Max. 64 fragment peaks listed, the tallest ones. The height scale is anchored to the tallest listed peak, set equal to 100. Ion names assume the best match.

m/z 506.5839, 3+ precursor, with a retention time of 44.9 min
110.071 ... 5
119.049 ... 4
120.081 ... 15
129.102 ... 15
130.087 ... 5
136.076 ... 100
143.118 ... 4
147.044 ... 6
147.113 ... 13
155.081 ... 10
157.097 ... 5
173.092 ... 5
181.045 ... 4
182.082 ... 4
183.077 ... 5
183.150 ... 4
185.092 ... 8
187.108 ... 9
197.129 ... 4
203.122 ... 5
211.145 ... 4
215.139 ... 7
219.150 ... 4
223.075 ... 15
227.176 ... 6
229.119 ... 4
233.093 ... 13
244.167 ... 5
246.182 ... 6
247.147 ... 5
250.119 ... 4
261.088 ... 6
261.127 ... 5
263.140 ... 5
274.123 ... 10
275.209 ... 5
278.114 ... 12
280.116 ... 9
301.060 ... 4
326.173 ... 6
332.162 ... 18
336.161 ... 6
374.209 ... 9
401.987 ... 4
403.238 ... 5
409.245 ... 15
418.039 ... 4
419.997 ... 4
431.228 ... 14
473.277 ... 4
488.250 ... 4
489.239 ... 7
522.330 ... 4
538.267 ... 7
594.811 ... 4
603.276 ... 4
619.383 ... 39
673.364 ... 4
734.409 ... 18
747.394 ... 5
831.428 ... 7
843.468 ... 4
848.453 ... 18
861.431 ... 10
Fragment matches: 129.102 y1-H2O+, 130.087 y1-NH3+, 147.113 y1+, 173.092 a2+, 183.077 b2-H2O+, 187.108 y3-NH3++, 275.209 y2+, 538.267 y9++, 594.811 y10++, 747.394 y6+, 861.431 y7+
Candidate sequences: {"EAELDVNDELDKK": "strong"}
Mods: none | Molecular formula: C63H104N16O27 | Theoretical neutral mass: 1516.7257 Da | Precursor error: +2.8 ppm | Intensity explained: 15% | Bond coverage: 6 of 12 | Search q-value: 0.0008 | Species: Danio rerio | Precursor neutral mass: 1516.730 Da | Order taken from the database: E1-E3, D5-V6, D8-D11

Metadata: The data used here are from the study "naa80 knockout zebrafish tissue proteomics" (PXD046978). Species: Danio rerio. Experimental condition: material: gut; genotype: wild type. Enzyme used for proteolysis: trypsin. Acquisition details: instrument Orbitrap Exploris 480, fragmentation HCD.